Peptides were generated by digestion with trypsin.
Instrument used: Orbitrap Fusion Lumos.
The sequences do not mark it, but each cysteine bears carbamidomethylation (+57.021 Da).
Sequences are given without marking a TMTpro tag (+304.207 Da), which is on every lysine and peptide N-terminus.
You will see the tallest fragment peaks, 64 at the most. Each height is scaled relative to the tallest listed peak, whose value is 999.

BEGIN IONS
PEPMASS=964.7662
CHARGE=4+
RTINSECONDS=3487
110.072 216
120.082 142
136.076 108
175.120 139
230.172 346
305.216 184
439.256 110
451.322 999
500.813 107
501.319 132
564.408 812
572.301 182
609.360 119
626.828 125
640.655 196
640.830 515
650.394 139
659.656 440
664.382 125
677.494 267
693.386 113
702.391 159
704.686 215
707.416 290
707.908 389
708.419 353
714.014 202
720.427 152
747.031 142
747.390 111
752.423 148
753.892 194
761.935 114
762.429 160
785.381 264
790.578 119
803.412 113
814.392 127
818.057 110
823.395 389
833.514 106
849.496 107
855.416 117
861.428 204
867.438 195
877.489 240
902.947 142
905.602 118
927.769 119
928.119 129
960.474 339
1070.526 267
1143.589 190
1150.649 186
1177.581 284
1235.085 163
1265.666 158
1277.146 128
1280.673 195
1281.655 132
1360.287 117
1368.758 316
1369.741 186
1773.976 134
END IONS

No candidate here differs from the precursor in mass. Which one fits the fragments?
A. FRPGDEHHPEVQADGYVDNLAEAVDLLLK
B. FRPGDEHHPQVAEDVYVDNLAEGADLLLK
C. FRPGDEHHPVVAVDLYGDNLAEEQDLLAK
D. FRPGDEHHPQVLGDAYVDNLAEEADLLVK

A - FRPGDEHHPEVQADGYVDNLAEAVDLLLK. How many b and y ions does each candidate match? 22 for A, 12 for B, 5 for C and 6 for D.

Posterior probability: 99%
Interpreted peaks:
  451.322 y1 +K
  564.408 y2 +L
  677.494 y3 +L
  790.578 y4 +L
  905.602 y5 +D
  877.489 b5
  1143.589 b7 +EH
  572.301 b7++
  640.830 b8++ +H
  803.412 b11++ +PEV
  867.438 b12++ +Q
  902.947 b13++ +A
  960.474 b14++ +D
  640.655 b14+++
  659.656 b15+++ +G
  1070.526 b16++ +Y
  714.014 b16+++
  747.031 b17+++ +V
  1177.581 b18++ +D
  785.381 b18+++
  823.395 b19+++ +N
  927.769 b22+++ +LAE
  849.496 a5
  110.072 immonium H
  120.082 immonium F
  136.076 immonium Y
  305.216 tag ion